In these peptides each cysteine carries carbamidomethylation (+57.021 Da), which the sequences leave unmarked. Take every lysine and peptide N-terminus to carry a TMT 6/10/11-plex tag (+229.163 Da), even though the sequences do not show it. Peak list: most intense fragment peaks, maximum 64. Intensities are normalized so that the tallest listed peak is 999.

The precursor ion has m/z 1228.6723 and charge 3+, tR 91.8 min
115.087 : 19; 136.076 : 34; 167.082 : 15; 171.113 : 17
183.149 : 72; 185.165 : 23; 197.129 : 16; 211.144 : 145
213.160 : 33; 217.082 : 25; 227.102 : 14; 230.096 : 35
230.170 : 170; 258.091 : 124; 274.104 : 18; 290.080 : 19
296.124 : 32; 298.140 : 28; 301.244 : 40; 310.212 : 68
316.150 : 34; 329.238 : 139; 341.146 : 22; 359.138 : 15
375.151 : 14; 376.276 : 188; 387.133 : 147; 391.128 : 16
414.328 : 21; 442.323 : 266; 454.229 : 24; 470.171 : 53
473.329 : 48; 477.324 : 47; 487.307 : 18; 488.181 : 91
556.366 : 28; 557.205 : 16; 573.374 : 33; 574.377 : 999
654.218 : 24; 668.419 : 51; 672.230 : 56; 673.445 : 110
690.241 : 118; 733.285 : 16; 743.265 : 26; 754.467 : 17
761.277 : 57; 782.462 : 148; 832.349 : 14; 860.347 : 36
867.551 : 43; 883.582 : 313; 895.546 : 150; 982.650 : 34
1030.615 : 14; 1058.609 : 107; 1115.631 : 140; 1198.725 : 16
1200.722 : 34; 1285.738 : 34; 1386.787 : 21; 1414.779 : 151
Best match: VLPENIYGIGEPCETSDAVLVSEVPLVPTK
Confidence: 0.99
Elemental formula: C160[13C]8H273N35[15N]2O52S
Share of listed intensity explained: 90%
Bond coverage: 16 of 29
Source protein: Titin (Ttn, A2ASS6)
Location: 31400-31429
Protein's organism: Mus musculus
Measured neutral mass: 3682.995 Da
Residues the ladder does not order: P3-E4, I9-G10, P12-V21, S22-E23, P25-L26
Matched peaks:
- 574.377: y3
- 883.582: y6
- 442.323: b2
- 376.276: y1
- 230.170: intact tag
- 1414.779: b11
- 895.546: b6
- 782.462: b5
- 387.133: EPC internal
- 211.144: LP internal
- 1115.631: b8
- 329.238: b1
- 258.091: PC internal
- 690.241: PCETSD internal
- 673.445: y4
- 1058.609: b7
- 488.181: PCET internal
- 183.149: LP-CO internal
- 310.212: VPL internal
- 668.419: b4
- 477.324: y2
- 867.551: a6
- 301.244: a1
- 230.096: PC-CO internal
- 136.076: imm Y
- 982.650: y7
- 1285.738: b10
- 316.150: VSE internal
- 213.160: VL internal
- 298.140: VSE-H2O internal
- 556.366: y3-H2O
- 217.082: SE internal
- 454.229: LPEN internal
- 185.165: VL-CO internal
- 341.146: PEN internal
- 1386.787: a11
- 414.328: a2
- 290.080: CE internal
- 274.104: SDA internal
- 171.113: GI internal
- 754.467: a5
- 197.129: VP internal
- 391.128: CET internal
- 1198.725: y9
- 227.102: PE internal
- 375.151: TSDA internal
- 1030.615: a7

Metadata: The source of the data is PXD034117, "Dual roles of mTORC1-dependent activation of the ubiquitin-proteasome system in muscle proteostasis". Biological source: Mus musculus. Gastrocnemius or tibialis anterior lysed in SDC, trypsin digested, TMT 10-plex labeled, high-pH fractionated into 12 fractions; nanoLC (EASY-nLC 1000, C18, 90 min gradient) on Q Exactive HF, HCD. The sample: material: skeletal muscle. Digestion was done with trypsin. Data acquired on Q Exactive HF.